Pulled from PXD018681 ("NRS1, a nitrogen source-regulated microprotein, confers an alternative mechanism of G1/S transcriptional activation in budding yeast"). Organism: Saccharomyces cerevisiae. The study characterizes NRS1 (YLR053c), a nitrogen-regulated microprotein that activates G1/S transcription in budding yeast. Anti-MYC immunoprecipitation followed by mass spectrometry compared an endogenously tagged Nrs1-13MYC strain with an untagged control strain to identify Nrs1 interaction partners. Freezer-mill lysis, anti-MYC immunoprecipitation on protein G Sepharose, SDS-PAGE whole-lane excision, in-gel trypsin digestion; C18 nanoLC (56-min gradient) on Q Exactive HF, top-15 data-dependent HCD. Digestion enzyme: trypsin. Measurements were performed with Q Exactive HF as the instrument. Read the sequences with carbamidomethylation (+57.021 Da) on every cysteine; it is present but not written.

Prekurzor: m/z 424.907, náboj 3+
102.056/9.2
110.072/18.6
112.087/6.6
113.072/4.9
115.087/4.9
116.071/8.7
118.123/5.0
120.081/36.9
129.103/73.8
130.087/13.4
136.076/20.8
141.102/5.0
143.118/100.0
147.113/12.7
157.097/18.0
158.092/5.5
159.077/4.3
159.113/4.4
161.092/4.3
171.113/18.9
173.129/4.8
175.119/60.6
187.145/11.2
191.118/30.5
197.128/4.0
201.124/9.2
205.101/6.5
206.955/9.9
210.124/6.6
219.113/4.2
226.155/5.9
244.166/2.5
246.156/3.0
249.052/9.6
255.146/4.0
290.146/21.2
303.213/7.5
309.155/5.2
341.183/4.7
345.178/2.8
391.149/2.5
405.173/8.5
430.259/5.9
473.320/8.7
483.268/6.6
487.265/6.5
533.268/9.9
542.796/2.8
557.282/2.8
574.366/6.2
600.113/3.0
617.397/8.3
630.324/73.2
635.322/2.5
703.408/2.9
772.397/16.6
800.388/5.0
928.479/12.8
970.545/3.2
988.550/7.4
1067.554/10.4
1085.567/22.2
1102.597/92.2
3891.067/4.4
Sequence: GLNERETGIKR
Est. probability: 99%
Calculated mass: 1271.6946 Da
Matched intensity: 42%
Neutral mass: 1271.699 Da
Order taken from the database: G1-L2, G8-I9
Identified fragments: E immonium at 102.056; R-NH3 immonium at 112.087; a(2) at 143.118; y(1)-NH3 at 158.092; b(2) at 171.113; y(1) at 175.119; y(2) at 303.213; y(7)(2+) at 430.259; y(4) at 473.320; y(9)-H2O(2+) at 542.796; y(5) at 574.366; y(6) at 703.408; a(7) at 772.397; b(7) at 800.388; y(8)-H2O at 970.545; y(8) at 988.550; y(9)-NH3 at 1085.567; y(9) at 1102.597